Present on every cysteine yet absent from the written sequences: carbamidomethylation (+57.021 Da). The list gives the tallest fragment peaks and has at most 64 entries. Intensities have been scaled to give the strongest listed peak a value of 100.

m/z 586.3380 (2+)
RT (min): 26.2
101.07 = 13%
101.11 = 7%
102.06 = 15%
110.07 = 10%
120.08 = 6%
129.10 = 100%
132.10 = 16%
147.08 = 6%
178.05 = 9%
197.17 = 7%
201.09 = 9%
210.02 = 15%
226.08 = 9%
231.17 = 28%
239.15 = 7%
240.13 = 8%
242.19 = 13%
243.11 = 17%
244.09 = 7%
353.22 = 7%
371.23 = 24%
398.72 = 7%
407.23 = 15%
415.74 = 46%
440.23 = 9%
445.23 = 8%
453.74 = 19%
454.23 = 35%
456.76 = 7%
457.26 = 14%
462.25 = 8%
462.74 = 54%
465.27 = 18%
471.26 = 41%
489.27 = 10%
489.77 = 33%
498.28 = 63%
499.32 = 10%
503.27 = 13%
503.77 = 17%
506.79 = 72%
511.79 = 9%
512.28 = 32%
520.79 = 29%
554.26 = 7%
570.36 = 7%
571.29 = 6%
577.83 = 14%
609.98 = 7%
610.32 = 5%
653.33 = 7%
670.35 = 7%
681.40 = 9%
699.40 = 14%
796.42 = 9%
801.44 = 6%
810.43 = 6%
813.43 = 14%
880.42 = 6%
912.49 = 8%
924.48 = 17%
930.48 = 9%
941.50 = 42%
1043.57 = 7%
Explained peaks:
ion	m/z
y1	132.10
y2	231.17
y7	801.44
y8	930.48
y9	1043.57
b2	242.19
b3	371.23
b4	499.32
b5	570.36
b6	699.40
b7^2+	407.23
b8	941.50
b8^2+	471.26
b9^2+	520.79
b3-H2O	353.22
b6-H2O	681.40
b7-NH3	796.42
b7-NH3^2+	398.72
b8-NH3	924.48
b8-H2O^2+	462.25
b8-NH3^2+	462.74
b9-H2O^2+	511.79
b9-NH3^2+	512.28
a1	101.11
parent-NH3^2+	577.83
internal AE	201.09
internal EN-H2O	226.08
internal NQ	243.11
internal EN	244.09
imm Q	101.07
imm E	102.06
Possible sequences: {"KLEKAENQVL": "99%"}
Mods: none
Theoretical neutral mass: 1170.6608 Da
Precursor error: +0.5 ppm
Explained intensity: 45%
Backbone bonds with an ion: 9 of 9
From protein: B-cell receptor-associated protein 31 (BCAP31, P51572)
Species: Homo sapiens
Measured neutral mass: 1170.661 Da
Peptide ends: one end was not made by the enzyme
Stretches of unproven order: none

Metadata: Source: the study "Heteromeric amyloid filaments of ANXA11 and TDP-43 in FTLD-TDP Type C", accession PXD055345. organism=Homo sapiens. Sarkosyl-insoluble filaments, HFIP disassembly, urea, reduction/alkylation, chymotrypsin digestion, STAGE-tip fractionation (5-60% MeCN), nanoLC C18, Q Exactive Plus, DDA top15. Experimental condition: material: prefrontal cortex, sarkosyl-insoluble filament extract; clinical group: FTLD-TDP type C; extract: sarkosyl-insoluble, chymotrypsin digest; fraction: 1. Digestion was done with chymotrypsin. For these measurements the instrument was Q Exactive Plus and fragmentation was done by HCD.